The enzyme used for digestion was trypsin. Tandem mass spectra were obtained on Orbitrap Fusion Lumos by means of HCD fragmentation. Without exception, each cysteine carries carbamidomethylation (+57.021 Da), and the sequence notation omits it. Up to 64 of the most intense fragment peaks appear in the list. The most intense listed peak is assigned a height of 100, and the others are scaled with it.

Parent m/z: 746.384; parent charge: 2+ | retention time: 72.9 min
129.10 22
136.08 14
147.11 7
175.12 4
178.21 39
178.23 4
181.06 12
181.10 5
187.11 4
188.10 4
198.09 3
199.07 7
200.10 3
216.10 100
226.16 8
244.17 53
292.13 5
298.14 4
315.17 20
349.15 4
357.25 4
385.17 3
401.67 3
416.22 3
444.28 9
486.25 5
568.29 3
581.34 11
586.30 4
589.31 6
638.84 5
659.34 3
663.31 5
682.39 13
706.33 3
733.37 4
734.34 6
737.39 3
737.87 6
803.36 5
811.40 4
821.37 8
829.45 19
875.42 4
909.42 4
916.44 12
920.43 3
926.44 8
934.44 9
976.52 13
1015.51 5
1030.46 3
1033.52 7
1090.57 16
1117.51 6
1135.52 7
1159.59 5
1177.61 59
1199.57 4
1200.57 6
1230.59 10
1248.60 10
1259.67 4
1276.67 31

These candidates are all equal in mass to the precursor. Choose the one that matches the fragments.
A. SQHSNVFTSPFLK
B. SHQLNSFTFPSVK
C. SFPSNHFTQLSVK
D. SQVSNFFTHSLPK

D

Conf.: 0.99
Fragment annotation:
147.11	y1
244.17	y2
357.25	y3
444.28	y4
581.34	y5
682.39	y6
829.45	y7
976.52	y8
1090.57	y9
1177.61	y10
589.31	y10^2
1276.67	y11
638.84	y11^2
216.10	b2
315.17	b3
663.31	b6
1135.52	b10
1248.60	b11
129.10	y1-H2O
226.16	y2-H2O
1159.59	y10-H2O
198.09	b2-H2O
199.07	b2-NH3
298.14	b3-NH3
1117.51	b10-H2O
1230.59	b11-H2O
188.10	a2
737.39	p-H2O^2
737.87	p-NH3^2
187.11	internal VS
349.15	internal SNF